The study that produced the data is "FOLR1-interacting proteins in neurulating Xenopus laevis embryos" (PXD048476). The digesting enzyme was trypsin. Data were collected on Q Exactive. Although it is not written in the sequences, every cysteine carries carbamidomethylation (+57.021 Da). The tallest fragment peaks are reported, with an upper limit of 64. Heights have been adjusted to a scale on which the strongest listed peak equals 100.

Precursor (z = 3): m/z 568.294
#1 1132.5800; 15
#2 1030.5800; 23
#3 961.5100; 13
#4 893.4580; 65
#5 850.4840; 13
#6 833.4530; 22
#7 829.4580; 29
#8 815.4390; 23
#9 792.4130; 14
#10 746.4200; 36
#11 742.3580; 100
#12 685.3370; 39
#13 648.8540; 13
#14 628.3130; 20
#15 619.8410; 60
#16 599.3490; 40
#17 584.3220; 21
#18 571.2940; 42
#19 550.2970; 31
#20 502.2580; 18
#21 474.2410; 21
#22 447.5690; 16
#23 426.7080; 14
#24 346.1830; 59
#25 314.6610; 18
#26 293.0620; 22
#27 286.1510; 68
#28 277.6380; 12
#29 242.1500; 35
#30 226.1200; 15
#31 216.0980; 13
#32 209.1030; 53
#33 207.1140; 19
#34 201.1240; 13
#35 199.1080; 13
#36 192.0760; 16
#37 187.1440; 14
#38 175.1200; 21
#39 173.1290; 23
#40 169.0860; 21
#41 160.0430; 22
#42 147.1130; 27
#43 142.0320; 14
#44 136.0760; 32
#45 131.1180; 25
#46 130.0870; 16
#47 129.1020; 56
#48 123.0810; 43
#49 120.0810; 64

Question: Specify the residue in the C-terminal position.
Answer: R, that is, arginine.

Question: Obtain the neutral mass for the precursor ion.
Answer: Take the m/z, subtract 1.00728, multiply what remains by 3, and you get 1701.860 Da.

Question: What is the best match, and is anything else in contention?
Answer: SIRLEFSQGGGPQGGGR, 99%

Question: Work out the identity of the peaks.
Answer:
175.1200 → y1
346.1830 → y4
474.2410 → y5
571.2940 → y6
286.1510 → y6++
628.3130 → y7
314.6610 → y7++
685.3370 → y8
742.3580 → y9
201.1240 → b2
599.3490 → b5
746.4200 → b6
833.4530 → b7
961.5100 → b8
1132.5800 → b11
277.6380 → y6-NH3++
815.4390 → b7-H2O
173.1290 → a2
216.0980 → int. SQ
226.1200 → int. PQ
120.0810 → imm. F

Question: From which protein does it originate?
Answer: Nucleolin (ncl, P20397), residues 480 to 496; it is shared, with other genes numbering 4.

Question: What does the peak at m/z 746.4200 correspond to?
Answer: You are looking at b6 at m/z 746.4200, which corresponds to the first 6 residues (SIRLEF), charge 1+.

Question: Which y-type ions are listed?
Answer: y1, y4, y5, y6, y7, y8 and y9.

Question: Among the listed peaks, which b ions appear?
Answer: b2, b5, b6, b7, b8 and b11.